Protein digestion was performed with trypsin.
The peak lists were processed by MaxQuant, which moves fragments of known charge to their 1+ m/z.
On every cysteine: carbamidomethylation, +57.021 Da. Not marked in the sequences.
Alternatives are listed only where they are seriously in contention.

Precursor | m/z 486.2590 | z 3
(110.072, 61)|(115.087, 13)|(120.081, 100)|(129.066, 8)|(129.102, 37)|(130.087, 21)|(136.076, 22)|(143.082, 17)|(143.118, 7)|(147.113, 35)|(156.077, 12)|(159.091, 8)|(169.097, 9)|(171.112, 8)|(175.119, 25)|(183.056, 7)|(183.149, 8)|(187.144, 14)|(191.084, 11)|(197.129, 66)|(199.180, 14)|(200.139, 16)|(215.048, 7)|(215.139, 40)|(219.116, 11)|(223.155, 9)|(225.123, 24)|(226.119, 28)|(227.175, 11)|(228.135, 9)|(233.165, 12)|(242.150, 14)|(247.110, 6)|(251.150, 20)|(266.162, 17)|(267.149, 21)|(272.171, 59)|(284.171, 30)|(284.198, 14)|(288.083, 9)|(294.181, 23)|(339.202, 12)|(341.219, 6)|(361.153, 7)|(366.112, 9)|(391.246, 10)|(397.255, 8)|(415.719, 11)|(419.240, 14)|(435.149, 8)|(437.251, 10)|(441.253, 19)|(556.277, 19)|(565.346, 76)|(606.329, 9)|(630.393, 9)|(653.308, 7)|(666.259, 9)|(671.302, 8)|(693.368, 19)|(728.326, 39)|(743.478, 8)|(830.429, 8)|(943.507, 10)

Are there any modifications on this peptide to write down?
Yes, it has oxidation on M3.

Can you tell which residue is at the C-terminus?
Residue: lysine (K).

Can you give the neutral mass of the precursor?
That works out to 1455.755 Da: (m/z − 1.00728) × 3.

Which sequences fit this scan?
SMM[+15.9949]VNSLIPALHK (confidence 85%) or SM[+15.9949]MVNSLIPALHK (confidence 15%)

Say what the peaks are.
imm H 110.072, y(1)-18 129.102, y(1)-17 130.087, y(1) 147.113, a(2) 191.084, y(2)-18 266.162, y(2) 284.171, internal M[+15.9949]VN 361.153, b(3) 366.112, y(3) 397.255, internal PALH 419.240, y(5) 565.346, b(6) 666.259

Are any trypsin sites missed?
No.